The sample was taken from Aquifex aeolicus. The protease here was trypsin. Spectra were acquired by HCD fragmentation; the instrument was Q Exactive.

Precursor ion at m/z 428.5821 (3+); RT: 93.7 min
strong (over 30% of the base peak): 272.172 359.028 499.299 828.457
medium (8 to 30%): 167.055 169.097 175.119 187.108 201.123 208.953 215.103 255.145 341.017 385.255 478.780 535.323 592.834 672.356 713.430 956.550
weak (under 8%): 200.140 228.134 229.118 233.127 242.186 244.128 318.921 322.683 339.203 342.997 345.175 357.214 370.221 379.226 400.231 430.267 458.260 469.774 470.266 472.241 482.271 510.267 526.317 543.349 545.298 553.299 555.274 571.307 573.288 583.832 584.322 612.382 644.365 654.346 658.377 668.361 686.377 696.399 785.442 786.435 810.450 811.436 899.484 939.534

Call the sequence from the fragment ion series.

Taking the precursor at m/z 428.5821 with its charge of 3+, we get a neutral mass of 1282.724 Da.

In the y series, reading runs from the C-terminus and begins at water plus a proton (19.018):
y1 175.119: +156.101 = R
y2 272.172: +97.053 = P
y3 385.255: +113.083 = L/I
y4 499.299: +114.044 = N
y5 612.382: +113.083 = L/I
y6 713.430: +101.048 = T
y7 828.457: +115.027 = D
y8 956.550: +128.093 = K
Remainder from the last y ion to MH+: 327.18 = a gap that this step does not resolve

The b series is read from the N-terminus and starts from a proton (1.007):
b2 215.103: +214.096 = a mass that would fit D + V
b(n) 571.307: +356.204 = a gap that this step does not resolve
b(n) 672.356: +101.049 = T
b(n) 785.442: +113.086 = L/I
b(n) 899.484: +114.042 = N
Step from the last b ion to MH+ less water: 366.24 = a gap that this step does not resolve

Across the two ladders, b 215.103 to the complement of y 956.550: 113.09 = L/I

The steps fix {214.096}LKDTLNLPR, where a mass stands for residues that they leave open. I and L are not distinguished.

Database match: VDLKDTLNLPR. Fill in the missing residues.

VD weighs 214.095, for the gap of 214.096.
The peptide's calculated mass is 1282.725 Da.

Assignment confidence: 99%
Assigned peaks:
m/z 175.119: y1
m/z 272.172: y2
m/z 385.255: y3
m/z 499.299: y4
m/z 612.382: y5
m/z 713.430: y6
m/z 357.214: y6 2+
m/z 828.457: y7
m/z 956.550: y8
m/z 478.780: y8 2+
m/z 535.323: y9 2+
m/z 592.834: y10 2+
m/z 215.103: b2
m/z 571.307: b5
m/z 672.356: b6
m/z 785.442: b7
m/z 899.484: b8
m/z 255.145: y2-NH3
m/z 482.271: y4-NH3
m/z 696.399: y6-NH3
m/z 810.450: y7-H2O
m/z 811.436: y7-NH3
m/z 939.534: y8-NH3
m/z 469.774: y8-H2O 2+
m/z 470.266: y8-NH3 2+
m/z 526.317: y9-H2O 2+
m/z 583.832: y10-H2O 2+
m/z 584.322: y10-NH3 2+
m/z 553.299: b5-H2O
m/z 654.346: b6-H2O
m/z 187.108: a2
m/z 644.365: a6
m/z 200.140: internal-LN-CO
m/z 201.123: internal-DL-CO
m/z 228.134: internal-LN
m/z 229.118: internal-DL
m/z 242.186: internal-LK
m/z 244.128: internal-KD
m/z 345.175: internal-KDT
m/z 458.260: internal-LKDT
m/z 472.241: internal-DLKD